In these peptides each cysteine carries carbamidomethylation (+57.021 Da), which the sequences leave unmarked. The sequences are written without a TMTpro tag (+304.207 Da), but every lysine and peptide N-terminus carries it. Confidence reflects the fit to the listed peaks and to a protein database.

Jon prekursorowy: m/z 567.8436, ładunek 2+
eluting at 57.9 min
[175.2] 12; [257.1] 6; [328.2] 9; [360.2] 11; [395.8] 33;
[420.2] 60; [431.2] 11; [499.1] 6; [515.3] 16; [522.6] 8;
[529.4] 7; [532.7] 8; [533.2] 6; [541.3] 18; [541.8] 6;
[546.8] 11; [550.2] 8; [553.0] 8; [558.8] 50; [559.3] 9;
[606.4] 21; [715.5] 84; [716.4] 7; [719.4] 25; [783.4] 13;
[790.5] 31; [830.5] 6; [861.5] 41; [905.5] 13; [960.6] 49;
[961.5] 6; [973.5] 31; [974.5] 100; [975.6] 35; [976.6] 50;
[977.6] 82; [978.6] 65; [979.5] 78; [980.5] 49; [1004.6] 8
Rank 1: DSVIAAVR
Estimated confidence: 99%
Formula: C43[13C]7H88N12[15N]2O15 | Calculated mass: 1133.6729 Da | Explained intensity: 37% | Cleavages seen: 6 of 7 | Protein: Uncharacterized protein (KY5_3558c, A0A291QAN4) | Protein's organism: Streptomyces formicae
Annotated peaks:
y1	175.2
y2-17	257.1
y3-17	328.2
b1	420.2
y5	529.4
precursor-18^2	558.8
b3	606.4
y7	715.5
y7 13C	716.4
b4	719.4
b5	790.5
b6	861.5
b7	960.6
b7 13C	961.5

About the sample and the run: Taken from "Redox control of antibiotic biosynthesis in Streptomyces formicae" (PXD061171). The analysed material came from Streptomyces formicae. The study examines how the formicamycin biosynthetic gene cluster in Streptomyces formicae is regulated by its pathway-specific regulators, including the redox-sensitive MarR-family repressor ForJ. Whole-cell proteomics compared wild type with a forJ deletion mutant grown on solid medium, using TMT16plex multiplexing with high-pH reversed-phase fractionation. Sample conditions: material: whole-cell biomass; medium: SFM agar; time: 5 days growth. Peptides were generated by digestion with trypsin. The instrument was Orbitrap Eclipse, and the fragmentation method was CID. Fragment masses are of low resolution, good to about 0.5 m/z.